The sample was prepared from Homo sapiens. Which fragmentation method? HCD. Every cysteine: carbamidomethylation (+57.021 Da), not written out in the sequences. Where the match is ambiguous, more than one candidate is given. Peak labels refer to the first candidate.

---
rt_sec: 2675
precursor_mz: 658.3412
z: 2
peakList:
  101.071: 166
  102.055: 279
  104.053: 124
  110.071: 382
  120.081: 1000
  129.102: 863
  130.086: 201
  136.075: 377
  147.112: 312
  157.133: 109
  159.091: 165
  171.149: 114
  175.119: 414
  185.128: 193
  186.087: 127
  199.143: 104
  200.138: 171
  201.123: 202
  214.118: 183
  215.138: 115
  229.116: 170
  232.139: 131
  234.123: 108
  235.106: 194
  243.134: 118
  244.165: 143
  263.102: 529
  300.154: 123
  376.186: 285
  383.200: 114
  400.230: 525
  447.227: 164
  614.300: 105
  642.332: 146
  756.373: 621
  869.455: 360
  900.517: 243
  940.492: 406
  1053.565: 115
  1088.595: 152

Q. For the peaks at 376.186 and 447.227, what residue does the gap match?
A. A gap of 71.041 fits alanine (A), residue mass 71.037.

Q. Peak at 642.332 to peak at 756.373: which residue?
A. Peak-to-peak difference 114.041; matches asparagine (N), residue mass 114.043.

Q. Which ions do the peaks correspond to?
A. {"F immonium": 120.081, "y7": 756.373, "b2": 263.102, "y4": 400.230, "y1": 175.119, "y9": 940.492, "y8": 869.455, "b3": 376.186, "int DI-CO": 201.123, "a2": 235.106, "int IA": 185.128, "int DI": 229.116, "Q immonium": 101.071, "b4": 447.227, "y6": 642.332, "y2": 232.139, "int DIA": 300.154, "y10": 1053.565, "y4-NH3": 383.200, "int IA-CO": 157.133}

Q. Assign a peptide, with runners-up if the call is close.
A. {"FDIAINNQPAGR": "confident"}

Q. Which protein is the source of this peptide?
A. Peptidyl-prolyl cis-trans isomerase G (PPIG, Q13427), residues 12 to 23.

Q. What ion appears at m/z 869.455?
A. Assignment for m/z 869.455: y8, i.e. the last 8 residues (INNQPAGR), charge 1+.

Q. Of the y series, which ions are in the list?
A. y1, y2, y4, y6, y7, y8, y9 and y10.